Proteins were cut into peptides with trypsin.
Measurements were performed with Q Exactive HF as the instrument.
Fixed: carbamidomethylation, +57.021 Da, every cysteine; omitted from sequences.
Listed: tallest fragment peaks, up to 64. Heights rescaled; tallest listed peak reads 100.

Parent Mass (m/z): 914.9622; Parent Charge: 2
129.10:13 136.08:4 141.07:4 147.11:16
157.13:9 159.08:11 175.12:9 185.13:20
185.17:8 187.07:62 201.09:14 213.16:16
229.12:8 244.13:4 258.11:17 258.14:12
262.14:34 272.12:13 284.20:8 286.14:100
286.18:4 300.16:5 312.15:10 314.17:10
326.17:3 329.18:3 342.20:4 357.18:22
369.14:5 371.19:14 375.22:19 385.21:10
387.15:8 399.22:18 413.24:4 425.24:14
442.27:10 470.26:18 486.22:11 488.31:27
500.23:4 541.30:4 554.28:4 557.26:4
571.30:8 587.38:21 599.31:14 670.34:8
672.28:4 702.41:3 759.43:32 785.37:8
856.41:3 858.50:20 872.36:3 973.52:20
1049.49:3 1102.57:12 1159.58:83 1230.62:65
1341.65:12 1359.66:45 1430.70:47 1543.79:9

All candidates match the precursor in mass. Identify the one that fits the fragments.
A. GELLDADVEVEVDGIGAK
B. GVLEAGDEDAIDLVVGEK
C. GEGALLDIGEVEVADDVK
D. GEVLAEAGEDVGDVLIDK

The peptide is GEVLAEAGEDVGDVLIDK (D). b and y ions matched in the spectrum: 6 for A, 6 for B, 3 for C and 22 for D.

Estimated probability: 0.99
Fragment assignments: 129.10 y1-H2O, 147.11 y1, 157.13 int. LA-CO, 159.08 a2, 185.13 int. LA, 185.17 int. VL-CO, 187.07 b2, 201.09 int. AE, 213.16 int. VL, 229.12 int. EV, 244.13 y2-H2O, 258.11 int. EAG, 258.14 a3, 262.14 y2, 272.12 int. AEA, 284.20 int. VLA, 286.14 b3, 314.17 int. LAE, 342.20 int. EVL, 375.22 y3, 385.21 int. LAEA, 387.15 int. EAGE, 399.22 b4, 413.24 int. EVLA, 442.27 a5, 470.26 b5, 488.31 y4, 571.30 a6, 587.38 y5, 599.31 b6, 670.34 b7, 702.41 y6, 759.43 y7, 856.41 b9, 858.50 y8, 973.52 y9, 1102.57 y10, 1159.58 y11, 1230.62 y12, 1341.65 y13-H2O, 1359.66 y13, 1430.70 y14, 1543.79 y15